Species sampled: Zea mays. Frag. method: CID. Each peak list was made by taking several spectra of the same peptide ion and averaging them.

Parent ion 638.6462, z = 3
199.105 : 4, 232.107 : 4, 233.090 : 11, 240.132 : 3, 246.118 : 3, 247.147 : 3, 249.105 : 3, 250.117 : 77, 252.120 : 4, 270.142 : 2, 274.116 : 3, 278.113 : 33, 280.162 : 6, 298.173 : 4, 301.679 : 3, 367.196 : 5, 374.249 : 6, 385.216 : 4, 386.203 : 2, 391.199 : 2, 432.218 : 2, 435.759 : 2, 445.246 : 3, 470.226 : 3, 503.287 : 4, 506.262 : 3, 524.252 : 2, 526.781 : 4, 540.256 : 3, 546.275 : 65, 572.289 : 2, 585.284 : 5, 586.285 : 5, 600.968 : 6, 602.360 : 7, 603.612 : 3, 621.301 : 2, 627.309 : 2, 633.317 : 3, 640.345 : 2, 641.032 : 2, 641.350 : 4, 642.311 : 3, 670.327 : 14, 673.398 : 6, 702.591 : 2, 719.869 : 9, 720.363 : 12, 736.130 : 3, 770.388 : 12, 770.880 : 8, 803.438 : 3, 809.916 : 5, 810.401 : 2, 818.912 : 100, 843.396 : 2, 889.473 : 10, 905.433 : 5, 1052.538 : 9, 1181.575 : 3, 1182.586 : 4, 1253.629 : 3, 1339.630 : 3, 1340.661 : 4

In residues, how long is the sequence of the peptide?
Residues: 17.

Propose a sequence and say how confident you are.
NYPTVSAEYSEAVEKAR
Match probability: 0.99

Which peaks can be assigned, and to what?
199.105 internal-PT | 250.117 a2 | 278.113 b2 | 280.162 internal-PTV-H2O | 298.173 internal-PTV | 301.679 y5^2 | 374.249 y3 | 445.246 y8^2 | 503.287 y4 | 546.275 y15^3 | 585.284 internal-PTVSAE | 602.360 y5 | 670.327 y12^2 | 673.398 y6 | 719.869 y13^2 | 720.363 y13^2 13C | 770.388 y14^2 | 770.880 y14^2 13C | 809.916 y15-H2O^2 | 810.401 y15-NH3^2 | 818.912 y15^2 | 889.473 y8 | 1052.538 y9 | 1181.575 y10 | 1182.586 y10 13C | 1339.630 y12